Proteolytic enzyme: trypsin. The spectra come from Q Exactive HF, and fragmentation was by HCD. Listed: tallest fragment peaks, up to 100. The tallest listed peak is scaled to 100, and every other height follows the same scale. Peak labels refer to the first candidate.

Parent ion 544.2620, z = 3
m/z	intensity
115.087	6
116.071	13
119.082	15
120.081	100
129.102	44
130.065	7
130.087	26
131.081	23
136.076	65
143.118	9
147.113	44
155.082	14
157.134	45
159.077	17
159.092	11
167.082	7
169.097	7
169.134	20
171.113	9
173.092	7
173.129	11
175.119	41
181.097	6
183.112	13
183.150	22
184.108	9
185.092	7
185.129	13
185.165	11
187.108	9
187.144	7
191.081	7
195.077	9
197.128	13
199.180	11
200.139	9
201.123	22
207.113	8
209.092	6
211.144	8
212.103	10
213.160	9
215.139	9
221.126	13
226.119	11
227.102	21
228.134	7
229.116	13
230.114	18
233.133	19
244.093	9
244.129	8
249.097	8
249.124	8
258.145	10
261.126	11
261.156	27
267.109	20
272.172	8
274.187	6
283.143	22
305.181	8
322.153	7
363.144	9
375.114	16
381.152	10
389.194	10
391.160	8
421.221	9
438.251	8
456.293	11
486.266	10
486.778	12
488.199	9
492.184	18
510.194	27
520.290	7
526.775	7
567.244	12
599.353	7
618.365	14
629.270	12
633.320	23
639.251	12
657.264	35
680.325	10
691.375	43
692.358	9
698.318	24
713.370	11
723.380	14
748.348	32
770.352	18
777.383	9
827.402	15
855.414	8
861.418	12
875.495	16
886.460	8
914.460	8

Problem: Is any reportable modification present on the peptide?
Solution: No, none.

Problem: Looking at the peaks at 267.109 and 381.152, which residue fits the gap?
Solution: The spacing comes out at 114.043. That corresponds to asparagine (N), residue mass 114.043.

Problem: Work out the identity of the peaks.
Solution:
120.081 Imm-F
147.113 y1
129.102 y1-H2O
657.264 b5
748.348 y7
510.194 b4
261.156 y2
130.087 y1-NH3
633.320 y6
131.081 y2++
267.109 b2
770.352 b6
492.184 b4-H2O
375.114 internal DGSD
639.251 b5-H2O
629.270 b11++
381.152 b3
363.144 b3-H2O
249.097 b2-H2O
391.160 internal NEF
244.129 y2-NH3
191.081 b3++

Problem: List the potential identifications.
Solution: EHNEFIIDGSDINK
ID confidence: very strong

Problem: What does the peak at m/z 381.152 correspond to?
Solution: The identity of the m/z 381.152 peak is b3: the first 3 residues (EHN), charge 1+.

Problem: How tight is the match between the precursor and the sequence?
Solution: Since the calculated m/z is 544.2618, the error works out to +0.4 ppm.

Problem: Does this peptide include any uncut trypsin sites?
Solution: No missed cleavages.